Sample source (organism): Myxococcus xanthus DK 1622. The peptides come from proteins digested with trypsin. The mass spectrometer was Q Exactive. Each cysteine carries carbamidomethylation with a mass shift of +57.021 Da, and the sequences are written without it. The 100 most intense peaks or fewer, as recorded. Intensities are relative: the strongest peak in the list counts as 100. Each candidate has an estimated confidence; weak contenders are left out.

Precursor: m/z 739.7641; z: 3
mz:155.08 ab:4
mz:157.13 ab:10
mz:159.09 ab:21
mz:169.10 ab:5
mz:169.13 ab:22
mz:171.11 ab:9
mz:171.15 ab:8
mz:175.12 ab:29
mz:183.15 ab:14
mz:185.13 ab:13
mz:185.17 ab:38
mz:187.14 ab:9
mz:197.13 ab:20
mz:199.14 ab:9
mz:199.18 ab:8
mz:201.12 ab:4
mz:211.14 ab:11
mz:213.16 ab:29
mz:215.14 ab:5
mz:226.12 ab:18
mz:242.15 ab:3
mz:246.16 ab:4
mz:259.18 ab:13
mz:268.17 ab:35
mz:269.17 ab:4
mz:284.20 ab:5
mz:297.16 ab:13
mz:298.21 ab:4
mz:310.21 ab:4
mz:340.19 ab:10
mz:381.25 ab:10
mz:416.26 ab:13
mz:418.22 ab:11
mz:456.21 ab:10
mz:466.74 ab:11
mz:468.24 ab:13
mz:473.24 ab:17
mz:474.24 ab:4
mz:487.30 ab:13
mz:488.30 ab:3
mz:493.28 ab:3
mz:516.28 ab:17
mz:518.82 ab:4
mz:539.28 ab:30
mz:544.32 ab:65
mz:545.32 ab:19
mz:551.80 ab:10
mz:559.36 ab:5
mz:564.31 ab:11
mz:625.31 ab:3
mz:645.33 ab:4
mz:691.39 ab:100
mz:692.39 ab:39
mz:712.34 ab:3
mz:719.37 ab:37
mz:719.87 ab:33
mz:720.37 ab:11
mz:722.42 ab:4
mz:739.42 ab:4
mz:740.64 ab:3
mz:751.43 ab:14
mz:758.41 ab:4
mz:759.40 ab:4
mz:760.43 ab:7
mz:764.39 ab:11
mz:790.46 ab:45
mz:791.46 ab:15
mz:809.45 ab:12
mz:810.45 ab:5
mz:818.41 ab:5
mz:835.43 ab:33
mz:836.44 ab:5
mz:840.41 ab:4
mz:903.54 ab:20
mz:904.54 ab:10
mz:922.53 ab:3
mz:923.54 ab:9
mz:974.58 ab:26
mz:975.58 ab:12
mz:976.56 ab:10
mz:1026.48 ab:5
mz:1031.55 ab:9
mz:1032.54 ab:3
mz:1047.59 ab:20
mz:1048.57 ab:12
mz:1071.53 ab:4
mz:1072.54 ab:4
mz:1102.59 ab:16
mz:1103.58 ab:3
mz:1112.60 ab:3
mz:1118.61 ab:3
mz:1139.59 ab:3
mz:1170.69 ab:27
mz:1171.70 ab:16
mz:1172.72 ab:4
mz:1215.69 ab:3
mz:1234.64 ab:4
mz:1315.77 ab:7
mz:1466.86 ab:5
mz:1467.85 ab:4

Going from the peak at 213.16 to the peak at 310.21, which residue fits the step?
Between the peaks lies a gap of 97.05, matching proline (P), for which the residue mass is 97.05.

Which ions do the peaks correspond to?
  157.13 AL-CO internal
  169.10 AP internal
  169.13 VP-CO internal
  171.11 VA internal
  175.12 y1
  183.15 PL-CO internal
  185.13 AL internal
  185.17 a2
  197.13 VP internal
  211.14 PL internal
  213.16 b2
  226.12 PQ internal
  242.15 AGL internal
  246.16 y2
  268.17 APV internal
  269.17 APV internal isotope
  284.20 VAL internal
  297.16 QAP internal
  310.21 b3
  340.19 PLE internal
  381.25 PVAL internal
  416.26 y4
  468.24 PLEQ internal
  487.30 y5
  488.30 y5 isotope
  493.28 PQAPV internal
  539.28 PLEQA internal
  544.32 y6
  545.32 y6 isotope
  564.31 PQAPVA internal
  691.39 y7
  692.39 y7 isotope
  751.43 b7
  790.46 y8
  791.46 y8 isotope
  903.54 y9
  904.54 y9 isotope
  974.58 y10
  975.58 y10 isotope
  1047.59 b10
  1170.69 y12
  1171.70 y12 isotope
  1466.86 y15
  1467.85 y15 isotope

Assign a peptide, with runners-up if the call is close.
IVPLEQAPQAPVALVFGAGLAR (high)

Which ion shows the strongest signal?
mz=691.39; ion=y7; description=the last 7 residues (FGAGLAR), charge 1+

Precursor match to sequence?
The calculated value is m/z 739.7633, and the resulting error is +1.1 ppm.

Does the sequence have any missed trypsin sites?
No, none.